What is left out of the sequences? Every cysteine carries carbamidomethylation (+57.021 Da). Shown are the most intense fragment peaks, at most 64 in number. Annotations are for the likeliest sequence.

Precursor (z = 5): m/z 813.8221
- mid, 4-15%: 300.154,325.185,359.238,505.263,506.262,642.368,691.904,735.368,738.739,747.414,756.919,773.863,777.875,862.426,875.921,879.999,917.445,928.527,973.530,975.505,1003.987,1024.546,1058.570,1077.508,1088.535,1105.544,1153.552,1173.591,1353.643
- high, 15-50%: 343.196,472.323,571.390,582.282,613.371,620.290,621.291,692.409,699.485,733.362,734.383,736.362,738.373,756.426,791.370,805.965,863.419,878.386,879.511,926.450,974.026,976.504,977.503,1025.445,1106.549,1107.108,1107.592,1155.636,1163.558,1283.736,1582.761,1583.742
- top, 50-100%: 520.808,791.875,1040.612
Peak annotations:
- 359.238: y3
- 472.323: y4
- 571.390: y5
- 699.485: y6
- 1040.612: y9
- 520.808: y9 2+
- 1155.636: y10
- 1283.736: y11
- 642.368: y11 2+
- 691.904: y12 2+
- 756.426: y13 2+
- 805.965: y14 2+
- 879.511: y15 2+
- 973.530: y17 2+
- 1058.570: y19 2+
- 1107.108: y20 2+
- 343.196: b3
- 506.262: b4
- 621.291: b5
- 1582.761: b12
- 791.875: b12 2+
- 875.921: b14 2+
- 926.450: b15 2+
- 1088.535: b19 2+
- 747.414: y13-H2O 2+
- 325.185: b3-H2O
- 917.445: b15-H2O 2+
- 692.409: y12 2+ M+1
- 974.026: y17 2+ M+1
Peptide matches:
1) TQLYDKQREEYQPATPGLGMFVEVKDPEDKVILAR with an M+1 precursor, probability 0.90
Chemical formula: C181H287N47O57S; Intensity explained: 54%; Bonds covered: 20 of 34; Protein: Transmembrane emp24 domain-containing protein 9 (TMED9, Q9BVK6); Protein positions: 66-100; Species: Homo sapiens; Precursor neutral mass: 4064.074 Da (M+1 peak); Order not fixed by the main ion series: T1-L3, K6-Q12, P13-A14, G17-L18, P27-D29, L33-R35

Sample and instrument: Origin (species): Homo sapiens. Experimental condition: material: colon mucosa biopsy; clinical group: rheumatoid arthritis, gastrointestinal healthy; method: label-free LC-MS/MS, Q Exactive Plus, positive DDA. Enzyme: trypsin. Fragmentation was carried out by HCD.